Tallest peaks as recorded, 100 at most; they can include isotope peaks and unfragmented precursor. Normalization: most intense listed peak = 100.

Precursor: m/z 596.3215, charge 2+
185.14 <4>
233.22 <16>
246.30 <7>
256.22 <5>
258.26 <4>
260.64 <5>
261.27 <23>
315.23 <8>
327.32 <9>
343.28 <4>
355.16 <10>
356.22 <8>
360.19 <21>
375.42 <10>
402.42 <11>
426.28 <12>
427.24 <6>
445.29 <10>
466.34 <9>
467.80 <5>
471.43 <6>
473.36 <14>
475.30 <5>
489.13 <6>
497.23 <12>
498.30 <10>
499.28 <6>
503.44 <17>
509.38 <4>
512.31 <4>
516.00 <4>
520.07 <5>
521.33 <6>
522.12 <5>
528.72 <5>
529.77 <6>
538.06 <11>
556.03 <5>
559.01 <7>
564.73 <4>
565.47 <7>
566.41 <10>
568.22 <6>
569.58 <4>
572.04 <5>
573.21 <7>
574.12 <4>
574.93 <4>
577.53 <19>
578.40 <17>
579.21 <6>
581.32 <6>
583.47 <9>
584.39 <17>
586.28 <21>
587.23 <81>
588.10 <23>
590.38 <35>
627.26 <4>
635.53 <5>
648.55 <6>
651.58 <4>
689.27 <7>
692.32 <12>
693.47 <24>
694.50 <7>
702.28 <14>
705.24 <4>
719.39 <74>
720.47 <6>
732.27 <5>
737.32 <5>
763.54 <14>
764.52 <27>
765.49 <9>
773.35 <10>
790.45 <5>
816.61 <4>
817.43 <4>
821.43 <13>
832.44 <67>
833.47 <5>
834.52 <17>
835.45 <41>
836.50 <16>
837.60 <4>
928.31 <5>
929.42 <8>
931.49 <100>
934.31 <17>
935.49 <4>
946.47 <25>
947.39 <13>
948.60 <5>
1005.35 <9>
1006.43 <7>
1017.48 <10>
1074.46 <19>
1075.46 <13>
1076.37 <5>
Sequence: FIVIESQEAR
Conf.: 0.99
Competing matches: n/a
Calculated mass: 1190.6295 Da
Explained intensity: 45%
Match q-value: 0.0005
Neutral mass: 1190.628 Da
Order taken from the database: F1-I2
Peak labels:
* 233.22 = a2
* 246.30 = y2
* 261.27 = b2
* 360.19 = b3 or y6^2
* 445.29 = a4
* 466.34 = y8^2
* 473.36 = b4
* 503.44 = y4
* 584.39 = b5-18
* 587.23 = p-18^2
* 590.38 = y5
* 719.39 = y6
* 720.47 = y6 13C
* 817.43 = b7
* 832.44 = y7
* 833.47 = y7 13C
* 929.42 = b8-17
* 931.49 = y8
* 946.47 = b8
* 947.39 = b8 13C
* 1017.48 = b9

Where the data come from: Species listed for the study: Bathymodiolus thermophilus and Bathymodiolus azoricus. The enzyme used for digestion was trypsin. Fragment tolerance: 0.5 m/z.